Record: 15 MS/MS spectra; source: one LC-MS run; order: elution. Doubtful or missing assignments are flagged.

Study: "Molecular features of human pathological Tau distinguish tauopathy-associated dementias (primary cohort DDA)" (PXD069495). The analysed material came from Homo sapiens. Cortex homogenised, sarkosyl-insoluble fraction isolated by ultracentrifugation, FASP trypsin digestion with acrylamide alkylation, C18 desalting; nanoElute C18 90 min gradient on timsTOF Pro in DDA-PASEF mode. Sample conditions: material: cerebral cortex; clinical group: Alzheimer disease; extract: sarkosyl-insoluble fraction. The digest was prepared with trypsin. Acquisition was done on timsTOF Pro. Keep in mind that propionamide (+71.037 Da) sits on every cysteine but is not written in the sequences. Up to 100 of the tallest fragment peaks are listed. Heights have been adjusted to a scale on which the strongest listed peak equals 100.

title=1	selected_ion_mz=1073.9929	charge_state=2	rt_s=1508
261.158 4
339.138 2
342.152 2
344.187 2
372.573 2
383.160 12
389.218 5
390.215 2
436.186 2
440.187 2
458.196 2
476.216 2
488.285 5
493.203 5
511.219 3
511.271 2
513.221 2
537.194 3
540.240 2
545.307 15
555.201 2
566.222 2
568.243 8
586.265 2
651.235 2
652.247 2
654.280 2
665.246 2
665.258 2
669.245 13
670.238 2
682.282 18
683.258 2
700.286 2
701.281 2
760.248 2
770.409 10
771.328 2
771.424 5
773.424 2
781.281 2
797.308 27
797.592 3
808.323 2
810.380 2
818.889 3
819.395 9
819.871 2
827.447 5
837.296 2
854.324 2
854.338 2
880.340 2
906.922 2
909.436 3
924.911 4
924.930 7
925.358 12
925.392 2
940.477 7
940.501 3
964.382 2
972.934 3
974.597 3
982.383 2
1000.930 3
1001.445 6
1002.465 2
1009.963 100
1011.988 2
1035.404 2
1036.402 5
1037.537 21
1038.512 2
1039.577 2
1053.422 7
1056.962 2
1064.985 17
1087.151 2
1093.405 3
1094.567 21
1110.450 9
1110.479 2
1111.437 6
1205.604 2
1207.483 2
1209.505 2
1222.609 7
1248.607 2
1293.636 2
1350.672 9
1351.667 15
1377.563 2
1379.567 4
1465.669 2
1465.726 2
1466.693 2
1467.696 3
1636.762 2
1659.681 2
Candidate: unidentified

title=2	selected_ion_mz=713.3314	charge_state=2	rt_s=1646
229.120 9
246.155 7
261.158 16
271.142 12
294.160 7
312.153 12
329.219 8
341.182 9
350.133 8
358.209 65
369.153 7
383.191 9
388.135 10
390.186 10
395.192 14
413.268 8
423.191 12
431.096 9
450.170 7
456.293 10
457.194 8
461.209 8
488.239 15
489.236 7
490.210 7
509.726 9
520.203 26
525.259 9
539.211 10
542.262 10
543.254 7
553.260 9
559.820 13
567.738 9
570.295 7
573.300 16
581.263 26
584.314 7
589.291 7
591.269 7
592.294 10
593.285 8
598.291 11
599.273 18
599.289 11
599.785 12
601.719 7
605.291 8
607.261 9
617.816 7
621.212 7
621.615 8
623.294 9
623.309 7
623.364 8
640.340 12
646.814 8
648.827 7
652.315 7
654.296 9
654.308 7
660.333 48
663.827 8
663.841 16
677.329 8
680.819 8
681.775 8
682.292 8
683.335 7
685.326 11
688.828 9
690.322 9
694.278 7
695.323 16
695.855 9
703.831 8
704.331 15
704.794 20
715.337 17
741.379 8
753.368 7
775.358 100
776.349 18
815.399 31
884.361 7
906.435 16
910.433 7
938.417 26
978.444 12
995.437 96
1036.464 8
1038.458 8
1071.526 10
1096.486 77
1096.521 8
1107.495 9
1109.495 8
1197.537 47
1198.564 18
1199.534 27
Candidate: no reliable match

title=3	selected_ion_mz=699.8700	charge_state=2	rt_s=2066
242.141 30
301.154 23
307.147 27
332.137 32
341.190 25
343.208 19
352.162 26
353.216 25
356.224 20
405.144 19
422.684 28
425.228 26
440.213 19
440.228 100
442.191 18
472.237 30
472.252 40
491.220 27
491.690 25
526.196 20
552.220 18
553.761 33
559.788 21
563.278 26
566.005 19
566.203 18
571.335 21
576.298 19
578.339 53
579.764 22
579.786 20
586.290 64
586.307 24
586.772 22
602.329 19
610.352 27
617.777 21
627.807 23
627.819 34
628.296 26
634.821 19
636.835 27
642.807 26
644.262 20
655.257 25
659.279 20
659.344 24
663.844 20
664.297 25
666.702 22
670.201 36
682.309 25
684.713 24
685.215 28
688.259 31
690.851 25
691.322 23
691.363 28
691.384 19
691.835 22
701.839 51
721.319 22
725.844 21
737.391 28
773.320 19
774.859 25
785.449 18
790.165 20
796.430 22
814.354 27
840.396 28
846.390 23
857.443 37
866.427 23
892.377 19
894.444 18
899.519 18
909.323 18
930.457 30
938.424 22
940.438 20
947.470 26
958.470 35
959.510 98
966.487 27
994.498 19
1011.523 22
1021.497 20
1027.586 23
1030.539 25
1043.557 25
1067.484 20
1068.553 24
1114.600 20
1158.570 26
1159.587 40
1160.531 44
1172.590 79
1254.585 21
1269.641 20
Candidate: unknown

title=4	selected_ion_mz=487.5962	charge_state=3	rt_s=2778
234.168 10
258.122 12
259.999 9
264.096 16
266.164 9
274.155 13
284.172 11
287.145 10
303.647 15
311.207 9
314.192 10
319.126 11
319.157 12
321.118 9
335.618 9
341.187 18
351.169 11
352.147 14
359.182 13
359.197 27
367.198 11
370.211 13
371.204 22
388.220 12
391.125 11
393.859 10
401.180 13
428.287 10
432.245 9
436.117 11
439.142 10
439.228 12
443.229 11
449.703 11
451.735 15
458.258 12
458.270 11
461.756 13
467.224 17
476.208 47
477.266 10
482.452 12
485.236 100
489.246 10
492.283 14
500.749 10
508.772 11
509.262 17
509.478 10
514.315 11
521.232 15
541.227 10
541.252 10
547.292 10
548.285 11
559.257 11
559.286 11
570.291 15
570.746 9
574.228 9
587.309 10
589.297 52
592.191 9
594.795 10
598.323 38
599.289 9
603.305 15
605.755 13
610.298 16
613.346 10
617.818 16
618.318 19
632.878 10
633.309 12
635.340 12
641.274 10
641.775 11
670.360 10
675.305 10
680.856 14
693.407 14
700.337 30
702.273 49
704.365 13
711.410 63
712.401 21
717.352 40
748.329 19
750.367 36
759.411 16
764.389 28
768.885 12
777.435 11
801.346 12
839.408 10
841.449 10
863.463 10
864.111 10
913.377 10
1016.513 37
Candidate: TKEVYELLD[-18.0106]SPGK
P(correct): 70%
Next best: TKEVYELLDS[-18.0106]PGK [20%]
Assigned peaks for the leading candidate:
341.187: b(3)-H2O
359.197: b(3)
370.211: y(4)-H2O
388.220: y(4)
458.258: b(4)
467.224: y(5)-H2O
485.236: y(5)
598.323: y(6)
603.305: b(5)-H2O
693.407: y(7)-H2O
711.410: y(7)
750.367: b(6)
863.463: b(7)

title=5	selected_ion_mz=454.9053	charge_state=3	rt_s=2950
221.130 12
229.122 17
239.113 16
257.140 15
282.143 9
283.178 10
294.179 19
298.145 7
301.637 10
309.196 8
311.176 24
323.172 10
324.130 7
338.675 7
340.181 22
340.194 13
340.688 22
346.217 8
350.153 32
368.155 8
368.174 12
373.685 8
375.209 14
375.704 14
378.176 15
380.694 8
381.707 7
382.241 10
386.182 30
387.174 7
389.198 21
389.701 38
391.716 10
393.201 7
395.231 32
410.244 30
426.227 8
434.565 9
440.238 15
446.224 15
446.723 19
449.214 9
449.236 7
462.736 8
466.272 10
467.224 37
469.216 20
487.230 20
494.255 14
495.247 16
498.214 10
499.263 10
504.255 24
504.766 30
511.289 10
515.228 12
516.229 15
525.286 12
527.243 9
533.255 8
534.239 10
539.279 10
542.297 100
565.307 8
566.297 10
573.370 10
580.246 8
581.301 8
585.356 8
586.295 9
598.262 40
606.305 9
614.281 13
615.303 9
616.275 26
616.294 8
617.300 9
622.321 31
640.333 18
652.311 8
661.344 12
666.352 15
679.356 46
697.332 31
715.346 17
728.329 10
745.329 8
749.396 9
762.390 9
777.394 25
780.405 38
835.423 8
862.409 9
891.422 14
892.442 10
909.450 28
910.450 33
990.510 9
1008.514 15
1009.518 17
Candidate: no peptide assigned

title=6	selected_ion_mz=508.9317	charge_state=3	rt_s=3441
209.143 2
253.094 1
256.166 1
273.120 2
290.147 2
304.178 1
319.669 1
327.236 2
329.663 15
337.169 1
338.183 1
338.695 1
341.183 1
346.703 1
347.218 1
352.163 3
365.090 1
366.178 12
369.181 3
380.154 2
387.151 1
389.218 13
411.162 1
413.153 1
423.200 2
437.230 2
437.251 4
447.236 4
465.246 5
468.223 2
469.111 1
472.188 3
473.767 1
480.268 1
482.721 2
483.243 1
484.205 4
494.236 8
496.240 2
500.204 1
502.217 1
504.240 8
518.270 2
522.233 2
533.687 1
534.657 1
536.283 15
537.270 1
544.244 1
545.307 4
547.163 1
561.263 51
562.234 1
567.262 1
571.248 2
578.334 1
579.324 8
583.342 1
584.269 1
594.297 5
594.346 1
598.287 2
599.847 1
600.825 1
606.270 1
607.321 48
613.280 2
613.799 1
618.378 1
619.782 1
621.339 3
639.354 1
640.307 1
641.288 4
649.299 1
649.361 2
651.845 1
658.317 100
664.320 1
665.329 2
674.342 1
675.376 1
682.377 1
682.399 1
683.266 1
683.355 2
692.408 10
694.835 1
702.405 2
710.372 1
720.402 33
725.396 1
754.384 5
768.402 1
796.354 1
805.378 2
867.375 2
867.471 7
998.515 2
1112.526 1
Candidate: LDHVAALFPGDVDR
P(correct): 99%
Next best: nothing close
Modified residues: none | Molecular formula: C68H105N19O21 | Error: +0.0 ppm | Termini: one end was not made by the enzyme
Assigned peaks:
253.094: internal DH
256.166: internal AAL
273.120: y(2)-NH3
290.147: y(2)
329.663: y(6)^2
338.183: a(3)
352.163: internal DHV
366.178: b(3)
369.181: internal PGDV
387.151: internal GDVD
389.218: y(3)
423.200: internal DHVA
437.251: a(4)
447.236: b(4)-H2O
465.246: b(4)
473.767: b(9)-H2O^2
484.205: internal PGDVD
504.240: y(4)
518.270: b(5)-H2O
536.283: b(5)
561.263: y(5)
579.324: a(6)
607.321: b(6)
640.307: y(6)-H2O
641.288: y(6)-NH3
658.317: y(6)
692.408: a(7)
720.402: b(7)
805.378: y(7)
867.471: b(8)

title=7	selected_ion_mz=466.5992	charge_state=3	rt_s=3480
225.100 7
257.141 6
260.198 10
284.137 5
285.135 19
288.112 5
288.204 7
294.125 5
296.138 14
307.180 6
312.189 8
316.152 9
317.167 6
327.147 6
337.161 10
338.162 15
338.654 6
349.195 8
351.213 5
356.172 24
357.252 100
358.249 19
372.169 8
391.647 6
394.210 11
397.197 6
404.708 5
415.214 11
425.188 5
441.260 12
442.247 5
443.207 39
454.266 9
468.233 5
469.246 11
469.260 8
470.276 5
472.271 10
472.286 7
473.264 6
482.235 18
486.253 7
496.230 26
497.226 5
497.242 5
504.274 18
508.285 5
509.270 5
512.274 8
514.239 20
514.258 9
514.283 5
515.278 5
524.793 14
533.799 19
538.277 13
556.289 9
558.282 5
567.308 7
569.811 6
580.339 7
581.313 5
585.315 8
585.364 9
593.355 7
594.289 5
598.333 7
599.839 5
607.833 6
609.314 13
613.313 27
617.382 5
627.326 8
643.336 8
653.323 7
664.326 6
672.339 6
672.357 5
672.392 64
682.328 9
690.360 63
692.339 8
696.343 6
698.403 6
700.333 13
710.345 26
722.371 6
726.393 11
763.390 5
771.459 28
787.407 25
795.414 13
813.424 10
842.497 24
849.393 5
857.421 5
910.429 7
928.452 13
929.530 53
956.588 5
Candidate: IAFHSAVSLDPIK
P(correct): 99%
Next best: nothing close
Modified residues: none | Molecular formula: C65H104N16O18 | Error: +3.1 ppm | Termini: one end was not made by the enzyme
Assigned peaks:
260.198: y(2)
296.138: internal HSA
316.152: internal SLD
356.172: internal AFH
357.252: y(3)
372.169: internal FHS
441.260: a(4)
443.207: internal AFHS
454.266: y(4)-H2O
469.260: b(4)
472.271: y(4)
512.274: b(10)-H2O^2
524.793: y(10)-H2O^2
533.799: y(10)^2
538.277: b(5)-H2O
556.289: b(5)
585.364: y(5)
598.333: y(11)-H2O^2
609.314: b(6)-H2O
627.326: b(6)
672.392: y(6)
698.403: a(7)
726.393: b(7)
771.459: y(7)
795.414: b(8)-H2O
813.424: b(8)
842.497: y(8)
929.530: y(9)

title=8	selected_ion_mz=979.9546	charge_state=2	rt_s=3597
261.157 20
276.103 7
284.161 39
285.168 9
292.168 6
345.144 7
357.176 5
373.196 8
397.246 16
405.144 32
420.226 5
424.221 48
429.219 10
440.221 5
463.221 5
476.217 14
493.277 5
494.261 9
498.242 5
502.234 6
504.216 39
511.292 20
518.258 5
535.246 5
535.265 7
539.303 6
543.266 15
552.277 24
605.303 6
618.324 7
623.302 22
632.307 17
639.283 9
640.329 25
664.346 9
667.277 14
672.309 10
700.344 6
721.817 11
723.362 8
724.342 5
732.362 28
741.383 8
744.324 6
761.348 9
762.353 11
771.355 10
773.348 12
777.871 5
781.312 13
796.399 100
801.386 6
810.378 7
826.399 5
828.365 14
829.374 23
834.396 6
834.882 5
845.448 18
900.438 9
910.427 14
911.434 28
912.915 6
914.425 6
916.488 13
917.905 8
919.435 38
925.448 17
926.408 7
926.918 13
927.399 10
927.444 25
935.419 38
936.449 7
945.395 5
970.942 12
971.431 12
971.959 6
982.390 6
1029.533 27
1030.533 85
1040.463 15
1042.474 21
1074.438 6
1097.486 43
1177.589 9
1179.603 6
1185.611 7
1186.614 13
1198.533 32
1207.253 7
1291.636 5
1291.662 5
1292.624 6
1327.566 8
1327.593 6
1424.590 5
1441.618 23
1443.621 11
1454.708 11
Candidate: M[+15.9949]QEVYNFNAINNSEIR selected as M+1
P(correct): 85%
Next best: nothing close
Modified residues: oxidation on M1 | Molecular formula: C83H128N24O29S
Assigned peaks:
276.103: b(2)
357.176: internal QEV
405.144: b(3)
476.217: a(4)
504.216: b(4)
618.324: y(5)
639.283: a(5)
667.277: b(5)
732.362: y(6)
781.312: b(6)
845.448: y(7)
916.488: y(8)
970.942: p-NH3^2
1030.533: y(9)
1177.589: y(10)
1291.636: y(11)
1454.708: y(12)

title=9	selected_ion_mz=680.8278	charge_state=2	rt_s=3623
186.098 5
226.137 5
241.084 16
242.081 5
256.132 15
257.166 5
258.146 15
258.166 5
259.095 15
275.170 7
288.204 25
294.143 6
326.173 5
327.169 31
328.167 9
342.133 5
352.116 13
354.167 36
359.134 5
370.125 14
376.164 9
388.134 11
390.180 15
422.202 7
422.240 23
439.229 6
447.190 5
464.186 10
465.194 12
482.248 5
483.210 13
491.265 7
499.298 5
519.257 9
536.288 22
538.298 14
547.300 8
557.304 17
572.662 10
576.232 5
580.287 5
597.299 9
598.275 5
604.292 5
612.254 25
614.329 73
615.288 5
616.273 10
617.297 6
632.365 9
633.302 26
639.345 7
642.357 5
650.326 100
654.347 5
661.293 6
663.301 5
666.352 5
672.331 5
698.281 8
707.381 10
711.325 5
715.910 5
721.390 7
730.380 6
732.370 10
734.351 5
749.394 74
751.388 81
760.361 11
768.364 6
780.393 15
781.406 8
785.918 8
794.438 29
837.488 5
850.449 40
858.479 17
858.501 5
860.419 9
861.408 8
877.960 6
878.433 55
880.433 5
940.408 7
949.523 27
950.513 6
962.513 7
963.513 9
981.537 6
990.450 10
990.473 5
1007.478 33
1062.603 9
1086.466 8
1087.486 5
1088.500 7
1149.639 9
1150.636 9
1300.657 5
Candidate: [-18.0106]-ELEEEVNNFQK
P(correct): 75%
Next best: nothing close
Assigned peaks:
258.146: y(2)-NH3
275.170: y(2)
326.173: a(3)
354.167: b(3)
370.125: internal EEE-H2O
376.164: internal NNF
388.134: internal EEE
390.180: internal NFQ
422.240: y(3)
465.194: b(4)-H2O
483.210: b(4)
519.257: y(4)-NH3
536.288: y(4)
612.254: b(5)
633.302: y(5)-NH3
650.326: y(5)
711.325: b(6)
732.370: y(6)-NH3
749.394: y(6)
860.419: y(7)-H2O
861.408: y(7)-NH3
878.433: y(7)
990.450: y(8)-NH3
1007.478: y(8)
1086.466: b(9)

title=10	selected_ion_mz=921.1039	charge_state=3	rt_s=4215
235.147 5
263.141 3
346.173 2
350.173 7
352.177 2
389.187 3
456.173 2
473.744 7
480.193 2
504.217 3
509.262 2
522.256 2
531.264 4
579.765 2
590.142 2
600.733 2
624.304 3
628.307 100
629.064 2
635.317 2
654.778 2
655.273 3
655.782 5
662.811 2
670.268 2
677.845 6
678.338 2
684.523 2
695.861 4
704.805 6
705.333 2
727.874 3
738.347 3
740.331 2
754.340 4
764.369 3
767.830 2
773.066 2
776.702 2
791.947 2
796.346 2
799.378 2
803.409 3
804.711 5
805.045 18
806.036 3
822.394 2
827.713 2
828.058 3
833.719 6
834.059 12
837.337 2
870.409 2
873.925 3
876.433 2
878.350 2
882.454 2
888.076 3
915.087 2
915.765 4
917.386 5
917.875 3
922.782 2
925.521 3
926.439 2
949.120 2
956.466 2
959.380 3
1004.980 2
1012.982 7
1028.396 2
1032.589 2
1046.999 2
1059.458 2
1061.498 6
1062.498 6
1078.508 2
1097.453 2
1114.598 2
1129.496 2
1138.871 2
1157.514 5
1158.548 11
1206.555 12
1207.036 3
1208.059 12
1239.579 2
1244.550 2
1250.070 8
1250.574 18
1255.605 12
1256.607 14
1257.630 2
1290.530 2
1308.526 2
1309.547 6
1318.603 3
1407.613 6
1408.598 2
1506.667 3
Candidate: VYSPYQDYYEVVPPN[+0.9840]AHEATYVR
P(correct): 35%
Next best: VYSPYQDYYEVVPPNAHEATYVR[+0.9840] [5%]
Assigned peaks for the leading candidate:
235.147: a(2)
263.141: b(2)
350.173: b(3)
473.744: y(8)^2
522.256: y(9)-H2O^2
531.264: y(9)^2
628.307: y(11)^2
677.845: y(12)^2
738.347: b(6)
804.711: y(20)^3
833.719: y(21)^3
834.059: y(21)^3 iso1
888.076: y(22)^3
915.087: p-H2O^3
1061.498: y(9)
1062.498: y(9) iso1
1158.548: y(10)
1206.555: y(20)^2
1244.550: b(21)^2
1250.070: y(21)^2
1250.574: y(21)^2 iso1
1255.605: y(11)
1256.607: y(11) iso1
1290.530: b(10)-H2O
1308.526: b(10)
1407.613: b(11)
1506.667: b(12)

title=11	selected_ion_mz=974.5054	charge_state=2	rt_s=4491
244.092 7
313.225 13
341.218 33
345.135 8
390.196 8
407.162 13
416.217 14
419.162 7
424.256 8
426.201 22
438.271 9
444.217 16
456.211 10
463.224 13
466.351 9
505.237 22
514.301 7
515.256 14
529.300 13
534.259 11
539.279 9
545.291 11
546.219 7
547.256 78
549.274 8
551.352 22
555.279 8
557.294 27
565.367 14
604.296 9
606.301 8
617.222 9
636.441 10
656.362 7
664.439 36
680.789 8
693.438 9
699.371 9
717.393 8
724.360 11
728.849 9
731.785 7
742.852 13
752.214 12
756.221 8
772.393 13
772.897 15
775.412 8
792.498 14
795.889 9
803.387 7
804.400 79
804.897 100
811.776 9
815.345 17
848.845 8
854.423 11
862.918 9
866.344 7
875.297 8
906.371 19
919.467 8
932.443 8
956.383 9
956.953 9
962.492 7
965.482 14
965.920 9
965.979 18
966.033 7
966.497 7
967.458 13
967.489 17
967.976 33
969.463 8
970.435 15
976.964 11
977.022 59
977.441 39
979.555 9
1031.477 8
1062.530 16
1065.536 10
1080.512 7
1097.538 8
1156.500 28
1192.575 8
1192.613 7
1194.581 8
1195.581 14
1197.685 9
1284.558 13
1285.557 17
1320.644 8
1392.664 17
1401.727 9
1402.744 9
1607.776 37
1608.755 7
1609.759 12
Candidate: IGAVPLIQGEYM[+15.9949]IPCEK
P(correct): 80%
Next best: nothing close
Assigned peaks:
313.225: a(4)
341.218: b(4)
438.271: b(5)
547.256: y(4)
551.352: b(6)
636.441: a(7)
664.439: b(7)
772.393: y(13)-CH4SO^2
772.897: y(13)-CH4SO^2 iso1
792.498: b(8)
795.889: y(13)-NH3^2
804.400: y(13)^2
804.897: y(13)^2 iso1
965.482: p-H2O^2
965.979: p-NH3^2
970.435: y(7)
1156.500: y(9)
1284.558: y(10)
1285.557: y(10) iso1
1607.776: y(13)

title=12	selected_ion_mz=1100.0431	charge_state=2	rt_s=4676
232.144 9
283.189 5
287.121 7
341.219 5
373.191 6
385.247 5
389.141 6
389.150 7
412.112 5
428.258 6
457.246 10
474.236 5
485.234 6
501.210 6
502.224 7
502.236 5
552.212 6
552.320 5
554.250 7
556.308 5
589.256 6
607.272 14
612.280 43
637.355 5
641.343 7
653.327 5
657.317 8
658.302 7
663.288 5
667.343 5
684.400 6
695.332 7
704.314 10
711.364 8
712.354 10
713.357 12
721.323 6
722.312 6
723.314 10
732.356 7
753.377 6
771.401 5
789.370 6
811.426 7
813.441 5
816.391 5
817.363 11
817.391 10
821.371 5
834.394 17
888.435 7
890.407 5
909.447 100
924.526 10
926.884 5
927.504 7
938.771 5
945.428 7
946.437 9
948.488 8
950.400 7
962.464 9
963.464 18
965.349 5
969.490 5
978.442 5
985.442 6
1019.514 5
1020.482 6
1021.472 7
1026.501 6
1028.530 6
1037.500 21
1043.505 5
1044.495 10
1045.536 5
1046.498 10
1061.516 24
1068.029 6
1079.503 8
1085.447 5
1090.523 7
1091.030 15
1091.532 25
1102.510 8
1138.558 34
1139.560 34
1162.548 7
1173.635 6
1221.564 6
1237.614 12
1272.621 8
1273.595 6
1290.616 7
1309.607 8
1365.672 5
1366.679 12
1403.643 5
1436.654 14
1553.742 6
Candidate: DFGSLSNLQVTQPTVGM[+15.9949]NFK
P(correct): 90%
Next best: nothing close
Modified residues: oxidation on M17 | Molecular formula: C96H151N25O32S | Error: +1.8 ppm | Termini: one end was not made by the enzyme
Assigned peaks:
341.219: internal LQV
389.150: b(4)-H2O
502.224: b(5)-H2O
589.256: b(6)-H2O
607.272: b(6)
612.280: y(5)
721.323: b(7)
816.391: b(8)-H2O
817.363: b(8)-NH3
834.394: b(8)
909.447: y(8)
945.428: b(9)-NH3
962.464: b(9)
1019.514: y(9)-H2O
1020.482: y(9)-NH3
1037.500: y(9)
1043.505: b(10)-H2O
1044.495: b(10)-NH3
1061.516: b(10)
1091.030: p-H2O^2
1091.532: p-NH3^2
1138.558: y(10)
1139.560: y(10) iso1
1237.614: y(11)
1272.621: b(12)-H2O
1273.595: b(12)-NH3
1290.616: b(12)
1365.672: y(12)

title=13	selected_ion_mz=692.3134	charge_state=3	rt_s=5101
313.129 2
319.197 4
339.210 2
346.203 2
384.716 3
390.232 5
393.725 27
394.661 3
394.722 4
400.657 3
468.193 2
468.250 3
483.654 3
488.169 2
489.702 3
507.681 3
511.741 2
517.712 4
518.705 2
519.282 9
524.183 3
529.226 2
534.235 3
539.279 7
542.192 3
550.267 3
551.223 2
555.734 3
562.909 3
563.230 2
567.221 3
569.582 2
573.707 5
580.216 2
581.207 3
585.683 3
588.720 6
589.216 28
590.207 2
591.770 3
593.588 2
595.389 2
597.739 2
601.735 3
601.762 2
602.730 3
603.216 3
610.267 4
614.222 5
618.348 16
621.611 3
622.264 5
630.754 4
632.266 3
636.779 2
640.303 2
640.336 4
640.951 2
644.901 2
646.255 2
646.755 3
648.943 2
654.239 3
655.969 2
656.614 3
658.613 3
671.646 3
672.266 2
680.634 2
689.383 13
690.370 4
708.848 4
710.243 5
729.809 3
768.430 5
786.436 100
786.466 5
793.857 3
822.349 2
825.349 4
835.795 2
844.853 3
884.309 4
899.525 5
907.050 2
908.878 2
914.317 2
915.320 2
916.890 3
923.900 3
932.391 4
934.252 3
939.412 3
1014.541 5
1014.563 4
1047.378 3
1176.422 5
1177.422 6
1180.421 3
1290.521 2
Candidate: LVSQDNFGFDLPAVEAATK with an iron(III) ion in place of three protons (+52.911 Da); the site is not settled
P(correct): 90%
Next best: nothing close
Assigned peaks:
319.197: y(3)
384.716: y(8)-H2O^2
390.232: y(4)
393.725: y(8)^2
519.282: y(5)
618.348: y(6)
689.383: y(7)
710.243: b(6)
768.430: y(8)-H2O
786.436: y(8)
899.525: y(9)
914.317: b(8)
915.320: b(8) iso1
1014.541: y(10)
1176.422: b(10)
1177.422: b(10) iso1

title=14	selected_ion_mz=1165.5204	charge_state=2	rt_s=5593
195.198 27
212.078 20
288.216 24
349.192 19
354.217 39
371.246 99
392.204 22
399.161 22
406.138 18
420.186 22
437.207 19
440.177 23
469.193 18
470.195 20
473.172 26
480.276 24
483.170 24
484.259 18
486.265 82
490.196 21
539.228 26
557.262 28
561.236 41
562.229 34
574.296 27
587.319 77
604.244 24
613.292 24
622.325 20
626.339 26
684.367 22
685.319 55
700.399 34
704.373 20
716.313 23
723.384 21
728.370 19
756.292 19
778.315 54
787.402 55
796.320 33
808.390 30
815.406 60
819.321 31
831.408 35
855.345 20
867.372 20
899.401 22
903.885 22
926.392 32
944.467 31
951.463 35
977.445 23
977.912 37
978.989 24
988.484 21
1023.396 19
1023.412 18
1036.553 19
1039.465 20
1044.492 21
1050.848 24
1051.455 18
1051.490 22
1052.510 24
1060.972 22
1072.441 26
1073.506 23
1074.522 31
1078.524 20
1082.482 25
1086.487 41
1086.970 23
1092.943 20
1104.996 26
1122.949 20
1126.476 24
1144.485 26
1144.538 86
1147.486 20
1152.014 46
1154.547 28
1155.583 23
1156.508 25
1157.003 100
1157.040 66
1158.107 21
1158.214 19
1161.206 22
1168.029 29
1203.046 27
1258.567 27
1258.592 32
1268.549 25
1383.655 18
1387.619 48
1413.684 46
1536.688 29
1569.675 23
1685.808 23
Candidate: ASAFNSW[+31.9898]FENAEEDLTDPVR
P(correct): 85%
Next best: nothing close
Modified residues: dioxidation on W7 | Molecular formula: C101H144N26O38 | Error: +5.5 ppm
Assigned peaks:
354.217: y(3)-NH3
371.246: y(3)
420.186: internal SAFN
486.265: y(4)
561.236: b(6)-NH3
587.319: y(5)
685.319: y(12)-H2O^2
700.399: y(6)
778.315: b(7)-H2O
796.320: b(7)
944.467: y(8)
977.445: y(16)^2
1072.441: b(9)
1073.506: y(9)
1086.487: y(18)^2
1144.538: y(10)
1156.508: p-H2O^2
1157.003: p-NH3^2
1258.592: y(11)
1387.619: y(12)

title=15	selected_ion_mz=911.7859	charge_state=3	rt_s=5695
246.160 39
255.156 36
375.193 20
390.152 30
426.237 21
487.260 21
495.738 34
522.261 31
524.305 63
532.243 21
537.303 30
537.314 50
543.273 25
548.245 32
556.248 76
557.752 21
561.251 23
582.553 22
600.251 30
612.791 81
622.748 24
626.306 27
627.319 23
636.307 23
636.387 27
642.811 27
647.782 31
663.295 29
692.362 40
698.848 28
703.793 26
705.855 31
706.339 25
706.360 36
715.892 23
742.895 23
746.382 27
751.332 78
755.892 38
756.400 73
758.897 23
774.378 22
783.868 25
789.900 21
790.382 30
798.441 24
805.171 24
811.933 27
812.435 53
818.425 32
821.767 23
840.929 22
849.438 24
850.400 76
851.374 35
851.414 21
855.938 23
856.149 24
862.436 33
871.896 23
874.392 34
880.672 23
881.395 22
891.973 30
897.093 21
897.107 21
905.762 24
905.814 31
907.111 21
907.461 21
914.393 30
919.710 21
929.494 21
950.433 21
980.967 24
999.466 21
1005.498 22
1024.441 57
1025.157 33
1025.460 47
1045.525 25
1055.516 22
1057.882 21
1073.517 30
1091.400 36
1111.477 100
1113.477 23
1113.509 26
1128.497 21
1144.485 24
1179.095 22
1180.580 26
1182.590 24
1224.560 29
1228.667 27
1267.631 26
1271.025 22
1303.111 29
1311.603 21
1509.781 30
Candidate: ISN[+0.9840]GGLEEGKPVDLVLSCVDNFEAR
P(correct): 90%
Next best: nothing close
Modified residues: deamidation on N3 | Molecular formula: C117H189N31O42S | Error: +1.2 ppm
Assigned peaks:
246.160: y(2)
375.193: y(3)
522.261: y(4)
524.305: internal PVDLV
543.273: b(6)
556.248: y(9)^2
612.791: y(10)^2
636.307: y(5)
705.855: b(14)^2
706.360: b(14)^2 iso1
746.382: b(15)-H2O^2
751.332: y(6)
811.933: b(16)^2
850.400: y(7)
905.762: p-H2O^3
1024.441: y(8)
1111.477: y(9)
1182.590: b(12)
1224.560: y(10)
1509.781: b(15)